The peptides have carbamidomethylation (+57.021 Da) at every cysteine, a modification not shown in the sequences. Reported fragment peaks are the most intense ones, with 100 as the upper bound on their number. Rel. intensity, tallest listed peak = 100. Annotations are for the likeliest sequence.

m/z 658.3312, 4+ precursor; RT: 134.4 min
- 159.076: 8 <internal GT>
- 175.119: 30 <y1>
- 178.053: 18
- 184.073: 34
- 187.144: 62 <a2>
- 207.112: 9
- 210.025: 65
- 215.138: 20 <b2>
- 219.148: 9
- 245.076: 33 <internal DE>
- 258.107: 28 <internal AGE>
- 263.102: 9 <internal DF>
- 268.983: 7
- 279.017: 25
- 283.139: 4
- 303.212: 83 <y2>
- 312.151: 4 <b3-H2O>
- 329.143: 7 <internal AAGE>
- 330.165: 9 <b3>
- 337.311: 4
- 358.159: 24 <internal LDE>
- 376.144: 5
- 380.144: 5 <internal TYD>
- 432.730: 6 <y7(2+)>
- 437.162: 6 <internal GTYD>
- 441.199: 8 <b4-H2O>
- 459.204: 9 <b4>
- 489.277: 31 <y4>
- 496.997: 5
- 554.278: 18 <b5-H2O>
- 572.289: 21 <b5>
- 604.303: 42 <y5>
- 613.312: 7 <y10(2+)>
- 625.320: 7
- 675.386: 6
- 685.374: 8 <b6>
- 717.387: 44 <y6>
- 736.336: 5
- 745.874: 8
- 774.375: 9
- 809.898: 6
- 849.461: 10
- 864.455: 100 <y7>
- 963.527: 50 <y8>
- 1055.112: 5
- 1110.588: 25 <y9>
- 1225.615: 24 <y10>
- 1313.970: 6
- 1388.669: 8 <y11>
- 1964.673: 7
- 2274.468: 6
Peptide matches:
  TLDELIAAGEAGTYDFVFIDADKR: 0.99
Formula: C118H180N28O40; Error: +1.7 ppm; Cleavages seen: 15 of 23; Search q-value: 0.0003; Precursor neutral mass: 2629.296 Da

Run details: Origin (species): Salmo salar. Conditions of this sample: material: blood plasma. The proteins had been digested by trypsin. Instrument for these spectra: Q Exactive.